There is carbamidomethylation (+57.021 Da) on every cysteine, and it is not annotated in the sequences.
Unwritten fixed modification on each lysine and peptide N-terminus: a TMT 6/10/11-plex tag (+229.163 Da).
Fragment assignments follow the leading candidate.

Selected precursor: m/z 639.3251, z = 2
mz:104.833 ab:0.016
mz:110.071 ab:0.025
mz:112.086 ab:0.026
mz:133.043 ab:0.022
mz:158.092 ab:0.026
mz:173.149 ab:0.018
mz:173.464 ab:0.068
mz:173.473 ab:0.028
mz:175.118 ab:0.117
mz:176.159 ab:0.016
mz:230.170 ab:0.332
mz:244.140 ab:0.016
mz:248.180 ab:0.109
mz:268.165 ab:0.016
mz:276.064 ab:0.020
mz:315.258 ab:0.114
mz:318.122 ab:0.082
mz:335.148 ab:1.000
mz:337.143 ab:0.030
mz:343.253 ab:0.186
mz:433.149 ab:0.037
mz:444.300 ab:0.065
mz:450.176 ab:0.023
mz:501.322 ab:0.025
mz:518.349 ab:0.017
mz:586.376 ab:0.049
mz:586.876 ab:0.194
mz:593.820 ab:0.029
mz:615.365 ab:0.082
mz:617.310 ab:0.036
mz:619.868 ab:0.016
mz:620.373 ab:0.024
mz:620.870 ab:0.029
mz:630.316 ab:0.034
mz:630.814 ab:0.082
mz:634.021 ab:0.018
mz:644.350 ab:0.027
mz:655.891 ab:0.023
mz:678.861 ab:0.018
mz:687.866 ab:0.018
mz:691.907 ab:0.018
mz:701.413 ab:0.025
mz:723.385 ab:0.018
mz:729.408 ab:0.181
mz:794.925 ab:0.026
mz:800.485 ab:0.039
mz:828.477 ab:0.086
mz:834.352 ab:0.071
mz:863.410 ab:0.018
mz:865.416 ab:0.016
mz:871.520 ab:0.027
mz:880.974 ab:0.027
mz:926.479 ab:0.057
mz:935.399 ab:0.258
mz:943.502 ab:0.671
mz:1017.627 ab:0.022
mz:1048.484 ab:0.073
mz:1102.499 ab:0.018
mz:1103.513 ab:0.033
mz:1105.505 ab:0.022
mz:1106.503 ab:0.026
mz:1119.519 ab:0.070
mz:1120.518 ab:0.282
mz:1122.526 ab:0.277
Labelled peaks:
y2 335.148
b7 943.502
intact tag 230.170
y8 935.399
b1 343.253
b5 729.408
y1 175.118
a1 315.258
b6 828.477
p-17^2 630.814
b4 615.365
y2-17 318.122
y7 834.352
b2 444.300
b7-17 926.479
a6 800.485
y3-17 433.149
p-18^2 630.316
y1-17 158.092
Imm-R-17 112.086
a5 701.413
b3 501.322
y3 450.176
Imm-C(cam) 133.043
internal N[Deamidated]C 276.064
Candidates, best first: {"ITGNNVN[Deamidated]CR": "near certain"}
Mods: deamidation on N7
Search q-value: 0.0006
Source protein: N-acetylmuramoyl-L-alanine amidase (CTHT_0004320, G0RZV3)
Location: 24-32

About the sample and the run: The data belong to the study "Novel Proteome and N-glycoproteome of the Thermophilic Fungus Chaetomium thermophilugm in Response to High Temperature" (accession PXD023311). The sample derives from Thermochaetoides thermophila. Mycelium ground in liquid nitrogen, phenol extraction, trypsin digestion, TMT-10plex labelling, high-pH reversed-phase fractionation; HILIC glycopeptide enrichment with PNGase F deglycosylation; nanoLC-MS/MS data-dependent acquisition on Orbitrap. Sample details: strain: CGMCC 3.17990; material: mycelium; medium: CCM medium; time: 3 days growth; temperature: 30, 50 and 55 °C mixed in one TMT set; fraction: 17. Peptides were produced with trypsin as the protease. How were the spectra acquired? On Q Exactive Plus, using HCD.